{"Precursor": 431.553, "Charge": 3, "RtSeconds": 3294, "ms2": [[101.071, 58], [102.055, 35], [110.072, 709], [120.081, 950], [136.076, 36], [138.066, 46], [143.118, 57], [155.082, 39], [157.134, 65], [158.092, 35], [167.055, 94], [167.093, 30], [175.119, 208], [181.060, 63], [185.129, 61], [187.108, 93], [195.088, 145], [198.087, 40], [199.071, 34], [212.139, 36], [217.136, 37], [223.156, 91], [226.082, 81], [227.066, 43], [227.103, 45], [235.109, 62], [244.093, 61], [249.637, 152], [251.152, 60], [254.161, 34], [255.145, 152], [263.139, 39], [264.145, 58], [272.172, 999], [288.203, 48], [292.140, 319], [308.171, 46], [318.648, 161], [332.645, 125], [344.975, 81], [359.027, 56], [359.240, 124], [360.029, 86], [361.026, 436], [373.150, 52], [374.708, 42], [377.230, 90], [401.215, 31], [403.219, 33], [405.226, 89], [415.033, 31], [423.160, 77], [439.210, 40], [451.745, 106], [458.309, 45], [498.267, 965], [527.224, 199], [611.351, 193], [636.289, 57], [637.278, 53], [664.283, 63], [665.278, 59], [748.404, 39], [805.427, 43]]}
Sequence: QDFPGHIPEPR (confidence 99%)
Mods: none | Share of listed intensity explained: 74% | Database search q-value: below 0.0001 | Taxon: Chlamydomonas reinhardtii | Precursor neutral mass: 1291.637 Da | Stretches of unproven order: Q1-D2
Explained peaks: 101.07 is a1, 102.06 is imm E, 110.07 is imm H, 120.08 is imm F, 155.08 is int. PG, 158.09 is y1-NH3, 167.09 is int. GH-CO, 175.12 is y1, 195.09 is int. GH, 223.16 is int. HI-CO, 226.08 is b2-H2O, 227.07 is b2-NH3, 227.10 is int. PE, 244.09 is b2, 249.64 is y4 2+, 251.15 is int. HI, 254.16 is y2-H2O, 255.15 is y2-NH3, 272.17 is y2, 292.14 is int. PGH, 308.17 is int. GHI, 332.65 is b6-H2O 2+, 373.15 is b3-H2O, 374.71 is y6 2+, 401.22 is y3, 403.22 is y7 2+, 405.23 is int. PGHI, 439.21 is int. FPGH, 451.75 is y8 2+, 498.27 is y4, 527.22 is b5-H2O, 611.35 is y5, 664.28 is b6-H2O, 748.40 is y6, 805.43 is y7

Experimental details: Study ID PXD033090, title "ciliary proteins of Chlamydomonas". In terms of species, the sample is from Chlamydomonas reinhardtii. Protein cleavage by trypsin. Precursors were fragmented using HCD; instrument: Q Exactive HF.